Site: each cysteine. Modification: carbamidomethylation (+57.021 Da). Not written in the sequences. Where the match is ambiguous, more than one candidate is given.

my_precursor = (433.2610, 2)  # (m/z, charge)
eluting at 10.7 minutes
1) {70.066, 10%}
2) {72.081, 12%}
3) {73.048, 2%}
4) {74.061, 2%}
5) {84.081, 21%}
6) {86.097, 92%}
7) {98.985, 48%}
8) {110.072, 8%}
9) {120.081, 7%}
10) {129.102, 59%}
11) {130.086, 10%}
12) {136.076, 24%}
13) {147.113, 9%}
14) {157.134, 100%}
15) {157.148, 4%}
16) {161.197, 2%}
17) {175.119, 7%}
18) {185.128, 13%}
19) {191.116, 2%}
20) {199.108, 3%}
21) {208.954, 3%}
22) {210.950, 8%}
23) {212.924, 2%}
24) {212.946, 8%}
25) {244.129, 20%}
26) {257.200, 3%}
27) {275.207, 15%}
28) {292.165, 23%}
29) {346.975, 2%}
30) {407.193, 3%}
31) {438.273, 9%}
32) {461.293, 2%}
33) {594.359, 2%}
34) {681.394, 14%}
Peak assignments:
ion	m/z
y1 +K	147.113
y2 +K	275.207
y3 +Y	438.273
y5 +GV	594.359
y6 +S	681.394
b2 +AI	185.128
y1-H2O	129.102
y1-NH3	130.086
y2-H2O	257.200
a2	157.134
SGV internal	244.129
YK internal	292.165
SGVY internal	407.193
immonium V	72.081
immonium K-NH3	84.081
immonium L/I	86.097
immonium Y	136.076
Possible identities: {"AISGVYKK": "98%"}
Modifications: none
Precursor mass error: +0.6 ppm
Matched intensity: 78%
Cleavages seen: 5 of 7
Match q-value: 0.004

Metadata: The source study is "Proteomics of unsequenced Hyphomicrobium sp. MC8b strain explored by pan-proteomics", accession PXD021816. Sample source (organism): Hyphomicrobium sp. MC8b. Differential label-free shotgun proteomics of the unsequenced dichloromethane-degrading bacterium Hyphomicrobium sp. MC8b grown with dichloromethane or methanol as sole carbon source (five biological replicates each in the study), searched against a pan-proteome database of 13 Hyphomicrobium genomes. The aim was to identify proteins needed for dichloromethane degradation, notably the DcmA dehalogenase. Recorded for this sample: strain: MC8b; material: cells; medium: mineral minimal medium; time: exponential phase; genome: PRJEB40967. Cleaved with trypsin. Spectra from Q Exactive HF.